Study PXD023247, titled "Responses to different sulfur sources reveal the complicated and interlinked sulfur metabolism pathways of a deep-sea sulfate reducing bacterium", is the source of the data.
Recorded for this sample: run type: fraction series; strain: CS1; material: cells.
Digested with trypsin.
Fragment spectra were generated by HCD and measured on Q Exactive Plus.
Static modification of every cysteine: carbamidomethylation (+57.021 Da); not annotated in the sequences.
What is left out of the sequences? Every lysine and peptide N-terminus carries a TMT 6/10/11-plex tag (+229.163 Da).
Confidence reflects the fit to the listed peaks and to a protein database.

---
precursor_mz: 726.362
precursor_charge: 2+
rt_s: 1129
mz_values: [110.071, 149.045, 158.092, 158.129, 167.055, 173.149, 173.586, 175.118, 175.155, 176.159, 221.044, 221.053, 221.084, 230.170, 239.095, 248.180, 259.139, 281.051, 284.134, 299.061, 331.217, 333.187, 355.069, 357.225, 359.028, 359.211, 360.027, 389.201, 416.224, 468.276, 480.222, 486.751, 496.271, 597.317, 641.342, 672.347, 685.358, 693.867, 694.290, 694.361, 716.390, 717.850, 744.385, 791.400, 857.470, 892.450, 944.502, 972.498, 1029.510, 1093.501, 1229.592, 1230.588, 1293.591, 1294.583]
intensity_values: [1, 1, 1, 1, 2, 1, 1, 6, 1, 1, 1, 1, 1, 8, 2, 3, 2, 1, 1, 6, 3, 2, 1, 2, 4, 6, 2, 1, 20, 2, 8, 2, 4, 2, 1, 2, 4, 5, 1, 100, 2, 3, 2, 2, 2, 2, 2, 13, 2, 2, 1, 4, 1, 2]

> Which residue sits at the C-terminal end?
It is arginine (R).

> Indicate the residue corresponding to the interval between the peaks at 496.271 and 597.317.
The distance between the peaks is 101.046, which fits the residue mass of threonine (T), 101.048.

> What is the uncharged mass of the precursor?
Subtract 1.00728 from the m/z and multiply the result by 2: 1450.709 Da.

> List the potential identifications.
EHTFLDM[Oxidation]GTR
Confidence: 99%

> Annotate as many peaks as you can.
- 694.36: prec-CH4SO 2+
- 416.22: y4-CH4SO
- 972.50: b6
- 230.17: tag ion
- 480.22: y4
- 175.12: y1
- 359.21: b1
- 496.27: b2
- 331.22: a1
- 717.85: prec-NH3 2+
- 1029.51: y9-CH4SO
- 597.32: b3
- 333.19: y3
- 468.28: a2
- 259.14: y2-NH3
- 944.50: a6
- 857.47: b5
- 791.40: y7-CH4SO
- 486.75: b6 2+
- 744.39: b4
- 1093.50: y9
- 892.45: y8-CH4SO
- 716.39: a4
- 158.09: y1-NH3
- 110.07: imm(H)

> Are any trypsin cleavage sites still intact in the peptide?
None present.